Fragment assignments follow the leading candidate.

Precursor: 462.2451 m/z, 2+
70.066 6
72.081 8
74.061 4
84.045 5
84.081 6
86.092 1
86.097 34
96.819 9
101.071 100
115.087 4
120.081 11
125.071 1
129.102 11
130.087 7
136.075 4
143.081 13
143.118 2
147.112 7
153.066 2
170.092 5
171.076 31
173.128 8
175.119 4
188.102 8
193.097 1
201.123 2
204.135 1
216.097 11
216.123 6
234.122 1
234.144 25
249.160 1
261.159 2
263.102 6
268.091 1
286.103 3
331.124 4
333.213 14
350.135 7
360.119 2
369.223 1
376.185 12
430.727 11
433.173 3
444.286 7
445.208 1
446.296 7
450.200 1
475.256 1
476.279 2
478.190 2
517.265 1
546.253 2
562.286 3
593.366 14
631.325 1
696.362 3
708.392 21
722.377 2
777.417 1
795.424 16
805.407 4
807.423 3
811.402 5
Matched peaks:
  72.081 Imm-V
  84.081 Imm-K-NH3
  86.097 Imm-L/I
  101.071 a1
  120.081 Imm-F
  129.102 y1-H2O
  130.087 y1-NH3
  147.112 y1
  188.102 a2
  216.097 b2
  234.144 y2
  261.159 int FL
  263.102 int DF
  331.124 b3
  333.213 y3
  350.135 int SDF
  376.185 int DFL
  446.296 y4
  450.200 a4
  475.256 int DFLV
  478.190 b4
  593.366 y5
  708.392 y6
  777.417 y7-H2O
  795.424 y7
Sequence: [Carbamidomethyl]-ASDFLVSK 0.85 / anything else 0.15
Modifications: carbamidomethylation on the N-terminus | Calculated monoisotopic mass: 922.4760 Da | Explained intensity: 67% | Bonds covered: 7 of 7 | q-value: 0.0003 | Measured neutral mass: 922.476 Da

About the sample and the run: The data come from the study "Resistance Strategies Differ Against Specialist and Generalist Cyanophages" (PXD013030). Sample details: organism: Synechococcus; treatment: cyanophage infection. Proteins were proteolysed with trypsin. The measurements used Q Exactive as the mass spectrometer and HCD for fragmentation.